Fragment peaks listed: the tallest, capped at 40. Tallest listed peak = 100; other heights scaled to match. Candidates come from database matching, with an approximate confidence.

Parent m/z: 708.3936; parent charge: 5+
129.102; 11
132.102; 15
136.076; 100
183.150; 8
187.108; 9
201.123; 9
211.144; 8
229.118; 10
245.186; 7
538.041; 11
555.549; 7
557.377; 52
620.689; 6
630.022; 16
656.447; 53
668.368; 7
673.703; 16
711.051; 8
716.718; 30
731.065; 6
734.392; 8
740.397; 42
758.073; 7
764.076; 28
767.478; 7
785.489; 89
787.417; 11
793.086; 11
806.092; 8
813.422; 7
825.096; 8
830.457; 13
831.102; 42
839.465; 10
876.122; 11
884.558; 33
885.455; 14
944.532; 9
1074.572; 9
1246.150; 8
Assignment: DRKANVEHRAKTGLTPLMEAASGGYVEVGRVLL - probable
Formula: C153H257N47O47S; Monoisotopic mass: 3536.8886 Da; Precursor error: +12.2 ppm; Cleavages seen: 15 of 32; Source protein: Ankyrin repeat domain-containing protein 17 isoform X1 (LOC113496677, A0A7E5VUF2); Location: 1448-1480; Protein's organism: Trichoplusia ni; Stretches of unproven order: D1-E7, H8-T15, P16-L17, G29-V31
Labelled peaks: 132.102 -> y1, 136.076 -> immonium Y, 183.150 -> internal-PL-CO, 201.123 -> internal-VE-CO, 211.144 -> internal-PL, 229.118 -> internal-VE, 245.186 -> y2, 557.377 -> y5, 630.022 -> b17+++, 656.447 -> y6, 673.703 -> b18+++, 716.718 -> b19+++, 740.397 -> b20+++, 764.076 -> b21+++, 767.478 -> y7-H2O, 785.489 -> y7, 793.086 -> b22+++, 813.422 -> b7, 830.457 -> b15-H2O++, 831.102 -> b24+++, 839.465 -> b15++, 884.558 -> y8, 885.455 -> b25+++, 944.532 -> b17++, 1074.572 -> b19++, 1246.150 -> b24++

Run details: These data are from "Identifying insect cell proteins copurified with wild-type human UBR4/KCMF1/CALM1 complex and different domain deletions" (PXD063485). organism=Trichoplusia ni. Conditions of this sample: strain: High Five cells; material: purified recombinant human UBR4/KCMF1/CALM1 complex with copurified insect proteins; extract: HisTrap affinity and size-exclusion purification. Cleaved with Asp-N. The fragmentation method was HCD, and the measurements were made on Orbitrap Exploris 480.